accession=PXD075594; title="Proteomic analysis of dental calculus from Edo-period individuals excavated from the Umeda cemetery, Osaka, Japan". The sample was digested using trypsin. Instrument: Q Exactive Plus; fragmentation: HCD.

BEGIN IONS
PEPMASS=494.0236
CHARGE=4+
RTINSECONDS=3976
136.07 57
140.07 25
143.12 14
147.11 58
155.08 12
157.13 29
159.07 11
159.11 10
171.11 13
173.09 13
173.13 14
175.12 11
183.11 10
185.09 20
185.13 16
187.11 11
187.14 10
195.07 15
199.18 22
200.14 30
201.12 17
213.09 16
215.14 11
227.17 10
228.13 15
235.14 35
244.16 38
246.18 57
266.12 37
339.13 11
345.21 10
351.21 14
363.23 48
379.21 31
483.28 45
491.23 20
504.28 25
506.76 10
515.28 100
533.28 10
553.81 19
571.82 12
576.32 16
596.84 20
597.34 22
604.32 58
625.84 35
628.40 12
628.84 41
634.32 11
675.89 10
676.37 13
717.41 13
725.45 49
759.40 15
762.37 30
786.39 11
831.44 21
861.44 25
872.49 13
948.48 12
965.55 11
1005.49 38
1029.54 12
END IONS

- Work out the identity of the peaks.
  y(1) 147.11, y(2) 244.16, b(3) 266.12, a(4) 351.21, b(4) 379.21, y(9)-NH3++ 506.76, y(9)++ 515.28, b(6) 533.28, b(12)++ 571.82, a(7) 576.32, b(7) 604.32, y(11)++ 628.84, y(12)-H2O++ 676.37, b(8) 717.41, b(9) 831.44, y(9) 1029.54

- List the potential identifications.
  AGHIPGAINIPTRSVMNPK
Confidence in the match: near certain, 99%

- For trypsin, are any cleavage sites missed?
  1 missed: after R13.